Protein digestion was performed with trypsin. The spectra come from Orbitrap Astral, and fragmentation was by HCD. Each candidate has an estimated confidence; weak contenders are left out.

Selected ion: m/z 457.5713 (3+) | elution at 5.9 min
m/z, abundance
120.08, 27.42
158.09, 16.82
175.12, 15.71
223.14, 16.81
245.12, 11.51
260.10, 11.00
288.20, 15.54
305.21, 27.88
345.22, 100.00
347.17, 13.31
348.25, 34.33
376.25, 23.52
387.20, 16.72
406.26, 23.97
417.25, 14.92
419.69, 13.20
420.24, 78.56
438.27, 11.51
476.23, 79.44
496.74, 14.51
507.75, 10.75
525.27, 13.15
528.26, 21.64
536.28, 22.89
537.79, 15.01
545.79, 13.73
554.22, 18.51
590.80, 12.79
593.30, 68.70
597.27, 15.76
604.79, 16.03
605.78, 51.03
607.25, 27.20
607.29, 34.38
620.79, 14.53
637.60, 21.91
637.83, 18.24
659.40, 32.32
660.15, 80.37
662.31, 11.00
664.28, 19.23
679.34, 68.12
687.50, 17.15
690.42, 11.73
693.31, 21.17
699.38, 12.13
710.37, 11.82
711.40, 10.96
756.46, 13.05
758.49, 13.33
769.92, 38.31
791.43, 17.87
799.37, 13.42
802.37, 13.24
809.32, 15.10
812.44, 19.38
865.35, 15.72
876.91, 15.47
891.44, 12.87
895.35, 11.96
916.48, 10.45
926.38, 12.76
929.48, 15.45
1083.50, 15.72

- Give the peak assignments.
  {"175.12": "y1 +R", "288.20": "y2 +I", "417.25": "y3 +E", "679.34": "y5 +DF", "376.25": "b1 +(tmtpro)-A", "536.28": "b2 +C(cam)", "593.30": "b3 +G", "1083.50": "b7", "158.09": "y1-NH3", "662.31": "y5-NH3", "348.25": "a1", "120.08": "F immonium", "305.21": "whole tag"}

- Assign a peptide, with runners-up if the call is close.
  (tmtpro)-AC(cam)GVDFEIR, probability 99%